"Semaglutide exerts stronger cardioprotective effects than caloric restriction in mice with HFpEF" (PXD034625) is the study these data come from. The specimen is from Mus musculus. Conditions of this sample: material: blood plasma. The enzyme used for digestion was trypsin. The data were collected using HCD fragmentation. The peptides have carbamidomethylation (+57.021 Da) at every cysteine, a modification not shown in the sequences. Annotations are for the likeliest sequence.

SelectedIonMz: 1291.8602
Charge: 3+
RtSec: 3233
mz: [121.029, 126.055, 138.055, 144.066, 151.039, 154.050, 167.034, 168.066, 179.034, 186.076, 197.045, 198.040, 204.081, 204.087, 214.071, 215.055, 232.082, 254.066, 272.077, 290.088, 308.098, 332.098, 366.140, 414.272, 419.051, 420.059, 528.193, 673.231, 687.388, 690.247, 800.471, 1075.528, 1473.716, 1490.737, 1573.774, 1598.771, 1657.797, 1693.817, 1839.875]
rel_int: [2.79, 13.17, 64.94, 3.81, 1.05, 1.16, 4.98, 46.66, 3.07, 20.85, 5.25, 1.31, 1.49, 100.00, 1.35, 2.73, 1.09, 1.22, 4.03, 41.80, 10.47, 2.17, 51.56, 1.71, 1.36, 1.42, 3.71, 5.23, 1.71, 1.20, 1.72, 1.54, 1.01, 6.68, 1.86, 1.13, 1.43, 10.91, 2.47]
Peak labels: HexNAc oxonium (204.087), HexNAc fragment oxonium (138.055), HexHexNAc oxonium (366.140), HexNAc-2H2O oxonium (168.066), NeuGc-H2O oxonium (290.088), HexNAc-H2O oxonium (186.076), Y1+ (1693.817), NeuGc oxonium (308.098), Y0+ (1490.737), HexNAc fragment oxonium (144.066), Hex2HexNAc oxonium (528.193), Y1+Fuc+ (1839.875), y7+ (800.471), y4+ (414.272), y6+ (687.388), y9+ (1075.528)
Rank 1: N[Glycan:HexNAc4Hex5Fuc1NeuGc2]STLCDLCIGPLK
Probability correct: 90%
Elemental formula: C152H253N23O88S2
Precursor mass error: +3.0 ppm
Matched intensity: 86%
Backbone bonds with an ion: 4 of 12
Measured neutral mass: 3872.559 Da